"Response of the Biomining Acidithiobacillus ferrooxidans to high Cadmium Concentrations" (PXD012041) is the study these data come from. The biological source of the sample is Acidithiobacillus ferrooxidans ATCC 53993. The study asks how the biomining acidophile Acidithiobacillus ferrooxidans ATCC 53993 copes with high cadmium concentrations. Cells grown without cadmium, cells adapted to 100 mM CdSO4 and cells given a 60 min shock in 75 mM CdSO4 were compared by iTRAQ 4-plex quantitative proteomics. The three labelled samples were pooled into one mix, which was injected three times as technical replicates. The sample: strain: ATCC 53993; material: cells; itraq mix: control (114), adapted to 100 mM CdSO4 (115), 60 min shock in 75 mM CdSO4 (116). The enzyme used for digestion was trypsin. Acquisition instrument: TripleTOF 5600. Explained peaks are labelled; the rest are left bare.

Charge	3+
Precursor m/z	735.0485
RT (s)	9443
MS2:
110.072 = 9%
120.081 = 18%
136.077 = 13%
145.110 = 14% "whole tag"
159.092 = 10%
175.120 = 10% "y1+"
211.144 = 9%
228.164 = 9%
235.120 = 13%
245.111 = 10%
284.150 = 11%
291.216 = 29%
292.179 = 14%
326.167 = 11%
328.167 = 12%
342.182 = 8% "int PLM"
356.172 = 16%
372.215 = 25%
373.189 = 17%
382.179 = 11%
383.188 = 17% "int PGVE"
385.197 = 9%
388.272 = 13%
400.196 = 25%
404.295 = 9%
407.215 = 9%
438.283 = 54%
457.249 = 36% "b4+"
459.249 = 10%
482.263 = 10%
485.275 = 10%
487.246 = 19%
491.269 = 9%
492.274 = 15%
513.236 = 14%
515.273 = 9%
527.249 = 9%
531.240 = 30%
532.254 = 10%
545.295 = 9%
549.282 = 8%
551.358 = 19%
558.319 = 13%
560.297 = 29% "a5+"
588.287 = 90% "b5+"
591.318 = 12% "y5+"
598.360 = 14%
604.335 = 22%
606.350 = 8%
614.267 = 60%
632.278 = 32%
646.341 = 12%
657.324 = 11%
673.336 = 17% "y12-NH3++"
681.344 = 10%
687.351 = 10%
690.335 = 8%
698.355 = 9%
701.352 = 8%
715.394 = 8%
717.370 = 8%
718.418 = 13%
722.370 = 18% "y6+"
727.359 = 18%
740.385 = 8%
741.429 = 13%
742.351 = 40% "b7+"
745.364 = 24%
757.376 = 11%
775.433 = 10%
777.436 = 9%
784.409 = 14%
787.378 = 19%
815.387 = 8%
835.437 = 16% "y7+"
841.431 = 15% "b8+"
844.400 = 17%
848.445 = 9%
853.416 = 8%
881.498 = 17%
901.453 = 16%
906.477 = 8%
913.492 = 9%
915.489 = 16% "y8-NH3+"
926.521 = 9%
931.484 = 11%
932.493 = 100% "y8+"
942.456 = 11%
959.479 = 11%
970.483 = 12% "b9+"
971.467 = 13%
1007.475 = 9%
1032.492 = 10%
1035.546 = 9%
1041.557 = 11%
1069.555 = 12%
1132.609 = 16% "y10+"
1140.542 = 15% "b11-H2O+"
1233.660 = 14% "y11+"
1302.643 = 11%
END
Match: [iTRAQ4plex]-APSGMPGVETSLPLMLTAMR [99%]
Modified residues: an iTRAQ 4-plex tag on the N-terminus | Calculated mass: 2202.1333 Da | Precursor error: -4.3 ppm | Share of listed intensity explained: 31% | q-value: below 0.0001 | Order taken from the database: A1-G4, P6-G7, S11-L12, L16-M19